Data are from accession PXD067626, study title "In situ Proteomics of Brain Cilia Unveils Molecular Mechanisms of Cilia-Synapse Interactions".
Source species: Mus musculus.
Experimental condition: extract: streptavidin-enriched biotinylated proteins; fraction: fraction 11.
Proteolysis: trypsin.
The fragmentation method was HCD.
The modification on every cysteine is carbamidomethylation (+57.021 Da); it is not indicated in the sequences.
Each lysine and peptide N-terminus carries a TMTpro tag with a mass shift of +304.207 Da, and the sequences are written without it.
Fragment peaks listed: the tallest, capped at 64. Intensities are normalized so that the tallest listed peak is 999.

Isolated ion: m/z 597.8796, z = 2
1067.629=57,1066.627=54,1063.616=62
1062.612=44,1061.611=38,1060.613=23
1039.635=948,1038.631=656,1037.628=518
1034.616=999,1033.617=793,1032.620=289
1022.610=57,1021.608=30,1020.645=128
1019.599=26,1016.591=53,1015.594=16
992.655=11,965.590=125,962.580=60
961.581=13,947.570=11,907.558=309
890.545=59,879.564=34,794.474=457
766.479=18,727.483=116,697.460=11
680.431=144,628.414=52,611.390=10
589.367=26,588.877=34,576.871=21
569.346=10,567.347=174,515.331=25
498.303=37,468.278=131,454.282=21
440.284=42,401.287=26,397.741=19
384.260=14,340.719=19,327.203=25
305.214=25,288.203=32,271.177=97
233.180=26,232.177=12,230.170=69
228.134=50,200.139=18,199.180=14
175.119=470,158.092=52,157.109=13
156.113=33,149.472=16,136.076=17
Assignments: {"175.119": "y1", "288.203": "y2", "401.287": "y3", "515.331": "y4", "628.414": "y5", "727.483": "y6", "468.278": "b1", "567.347": "b2", "680.431": "b3", "794.474": "b4", "907.558": "b5", "1020.645": "b6", "157.109": "y1-H2O", "158.092": "y1-NH3", "271.177": "y2-NH3", "384.260": "y3-NH3", "498.303": "y4-NH3", "611.390": "y5-NH3", "440.284": "a1", "766.479": "a4", "879.564": "a5", "588.877": "precursor-H2O(2+)", "589.367": "precursor-NH3(2+)", "327.203": "int VLN", "136.076": "imm Y", "305.214": "cleaved tag"}
Candidates, best first:
* YVLNIIR (confidence 99%)
Modifications: only the fixed ones
Theoretical neutral mass: 1193.7457 Da
Precursor error: -0.9 ppm
Explained intensity: 32%
Cleavages seen: 6 of 6
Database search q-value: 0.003
Organism: Mus musculus
Observed mass: 1193.745 Da
Residues the ladder does not order: none